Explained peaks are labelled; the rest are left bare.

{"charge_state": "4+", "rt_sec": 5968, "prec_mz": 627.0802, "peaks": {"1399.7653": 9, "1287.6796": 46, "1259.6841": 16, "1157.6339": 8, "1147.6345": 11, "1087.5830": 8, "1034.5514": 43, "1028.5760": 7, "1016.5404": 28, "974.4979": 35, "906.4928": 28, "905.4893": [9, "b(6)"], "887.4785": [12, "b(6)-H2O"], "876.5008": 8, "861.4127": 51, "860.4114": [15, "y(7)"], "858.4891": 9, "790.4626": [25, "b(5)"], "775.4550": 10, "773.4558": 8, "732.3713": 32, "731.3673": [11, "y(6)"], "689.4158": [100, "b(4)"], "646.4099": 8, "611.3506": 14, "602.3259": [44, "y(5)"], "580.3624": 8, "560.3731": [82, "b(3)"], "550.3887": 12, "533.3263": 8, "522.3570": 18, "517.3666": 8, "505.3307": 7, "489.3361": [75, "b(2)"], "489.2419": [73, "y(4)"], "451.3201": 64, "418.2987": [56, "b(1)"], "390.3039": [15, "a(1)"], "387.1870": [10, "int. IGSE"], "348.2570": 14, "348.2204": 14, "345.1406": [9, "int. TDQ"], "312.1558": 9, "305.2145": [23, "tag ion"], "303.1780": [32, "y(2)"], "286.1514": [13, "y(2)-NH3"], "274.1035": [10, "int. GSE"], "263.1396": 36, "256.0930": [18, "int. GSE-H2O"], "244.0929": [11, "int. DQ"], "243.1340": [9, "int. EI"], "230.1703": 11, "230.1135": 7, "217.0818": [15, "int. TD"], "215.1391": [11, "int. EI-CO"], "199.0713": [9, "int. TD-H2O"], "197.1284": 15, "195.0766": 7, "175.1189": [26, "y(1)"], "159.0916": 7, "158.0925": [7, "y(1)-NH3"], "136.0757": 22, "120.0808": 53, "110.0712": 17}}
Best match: [TMTpro]-IAAETDQIGSEIIEELGEQR [confident]
Precursor mass error: -0.5 ppm
Backbone bonds with an ion: 12 of 19
Neutral mass: 2504.292 Da

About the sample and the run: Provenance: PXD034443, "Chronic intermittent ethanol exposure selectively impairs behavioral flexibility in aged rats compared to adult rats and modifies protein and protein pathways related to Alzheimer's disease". Species of origin: Rattus norvegicus. Experimental condition: material: hippocampus; time: young adult (8 weeks old at start); tmt mix: ethanol gavage and water gavage rats; fraction: 10. Peptides were produced with trypsin as the protease. Instrument used: Q Exactive HF.